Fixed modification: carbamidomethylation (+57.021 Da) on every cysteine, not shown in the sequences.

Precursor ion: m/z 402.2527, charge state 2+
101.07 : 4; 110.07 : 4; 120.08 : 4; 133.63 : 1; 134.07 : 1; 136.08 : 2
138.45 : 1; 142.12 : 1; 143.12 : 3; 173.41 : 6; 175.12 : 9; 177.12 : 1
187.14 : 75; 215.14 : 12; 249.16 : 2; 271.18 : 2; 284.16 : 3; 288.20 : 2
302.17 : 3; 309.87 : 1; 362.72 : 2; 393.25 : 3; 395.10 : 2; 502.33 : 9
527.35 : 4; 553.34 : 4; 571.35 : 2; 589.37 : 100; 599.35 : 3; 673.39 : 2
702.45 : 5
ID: TLSTLLR, probable, 90%; else TLSTLIR, unlikely, 5%
Mass alone cannot separate the I and L versions.
Monoisotopic mass: 802.4913 Da; Precursor mass error: -0.5 ppm; Share of listed intensity explained: 83%; Cleavages seen: 5 of 6; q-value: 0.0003
Fragment assignments for the first candidate: 175.12 y1, 187.14 a2, 215.14 b2, 271.18 y2-NH3, 284.16 b3-H2O, 288.20 y2, 302.17 b3, 393.25 precursor-H2O^2, 502.33 y4, 571.35 y5-H2O, 589.37 y5, 702.45 y6

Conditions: The sample is from Ferrimicrobium acidiphilum DSM 19497. Experimental condition: strain: DSM 19497; material: cells. enzyme=trypsin. The fragmentation method was HCD, and the measurements were made on Orbitrap Fusion.